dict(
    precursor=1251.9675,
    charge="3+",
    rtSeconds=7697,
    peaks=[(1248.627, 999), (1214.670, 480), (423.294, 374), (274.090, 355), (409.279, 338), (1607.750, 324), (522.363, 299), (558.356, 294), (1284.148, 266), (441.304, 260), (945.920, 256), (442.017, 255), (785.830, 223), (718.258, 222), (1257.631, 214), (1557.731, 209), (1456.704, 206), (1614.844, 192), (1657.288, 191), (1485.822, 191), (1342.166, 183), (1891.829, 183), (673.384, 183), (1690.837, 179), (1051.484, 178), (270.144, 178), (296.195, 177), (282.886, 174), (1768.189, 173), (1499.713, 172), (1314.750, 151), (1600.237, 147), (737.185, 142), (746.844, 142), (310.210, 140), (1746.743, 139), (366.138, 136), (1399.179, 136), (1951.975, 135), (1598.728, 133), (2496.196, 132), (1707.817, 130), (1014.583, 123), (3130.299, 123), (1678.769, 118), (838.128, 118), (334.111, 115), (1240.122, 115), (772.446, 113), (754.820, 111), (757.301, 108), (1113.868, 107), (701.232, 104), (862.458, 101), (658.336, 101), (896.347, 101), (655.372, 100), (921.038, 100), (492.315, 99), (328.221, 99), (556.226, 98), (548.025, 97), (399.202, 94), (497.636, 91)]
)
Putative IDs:
  IILTVTDSNDN(deam)APAFTQSSYEATVAENKVDAQIVK - 80%
  IILTVTDSN(deam)DNAPAFTQSSYEATVAENKVDAQIVK - 10%
  none of these - 10%
From protein: Cadherin-1 (CDH1, A0A0E3DBY0); Organism: Sparus aurata
Fragment assignments, assuming the first: 310.210 [int ILT-H2O] | 328.221 [int ILT] | 423.294 [b4-H2O] | 441.304 [b4] | 522.363 [b5-H2O] | 558.356 [y5] | 655.372 [y6-H2O] | 673.384 [y6] | 772.446 [y7] | 1014.583 [y9] | 1214.670 [y11] | 1240.122 [y23-NH3^2] | 1248.627 [y23^2] | 1284.148 [y24^2] | 1399.179 [y26^2] | 1485.822 [y14] | 1499.713 [y28^2] | 1598.728 [y30-H2O^2] | 1607.750 [y30^2] | 1614.844 [y15] | 1657.288 [y31^2] | 1707.817 [y32^2] | 1951.975 [y18]

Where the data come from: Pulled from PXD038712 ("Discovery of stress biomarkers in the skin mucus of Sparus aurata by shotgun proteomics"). organism=Sparus aurata. Experimental condition: material: skin mucus; treatment: hypoxia. The digesting enzyme was trypsin. The instrument was Q Exactive.